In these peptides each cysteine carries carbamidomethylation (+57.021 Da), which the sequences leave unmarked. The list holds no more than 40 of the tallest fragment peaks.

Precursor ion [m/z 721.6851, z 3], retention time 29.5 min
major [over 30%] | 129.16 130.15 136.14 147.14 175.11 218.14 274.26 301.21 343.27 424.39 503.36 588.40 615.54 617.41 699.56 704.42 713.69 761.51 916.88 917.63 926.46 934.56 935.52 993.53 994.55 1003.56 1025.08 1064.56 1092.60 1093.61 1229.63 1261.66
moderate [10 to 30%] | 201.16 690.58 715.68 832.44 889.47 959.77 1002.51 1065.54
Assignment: RCVSNFTQVHPDYGNGIAK, probability 99%
Elemental formula: C93H143N29O29S | Matched intensity: 50% | Bond coverage: 8 of 18 | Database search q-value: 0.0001 | From protein: Catalase (A0A913WTG8) | Residues: 474-492 | Measured neutral mass: 2162.033 Da
Interpreted peaks: y1 at 147.14, y2 at 218.14, y9 at 934.56, b4 at 503.36, b5 at 617.41, b8 at 993.53, b9 at 1092.60, b10 at 1229.63, b10²⁺ at 615.54, b16²⁺ at 916.88, y2-NH3 at 201.16, y7-H2O at 704.42, a1 or y1-H2O at 129.16, precursor-H2O³⁺ at 715.68, Y immonium at 136.14, y9 iso1 at 935.52, b8 iso1 at 994.55, b9 iso1 at 1093.61

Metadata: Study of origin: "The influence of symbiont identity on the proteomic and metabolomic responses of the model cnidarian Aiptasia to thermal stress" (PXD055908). The sample was taken from Exaiptasia diaphana. Digestion was done with trypsin. MS instrument: Orbitrap Fusion Lumos | fragmentation: HCD. Low-resolution MS/MS; allow 0.5 m/z on fragment masses.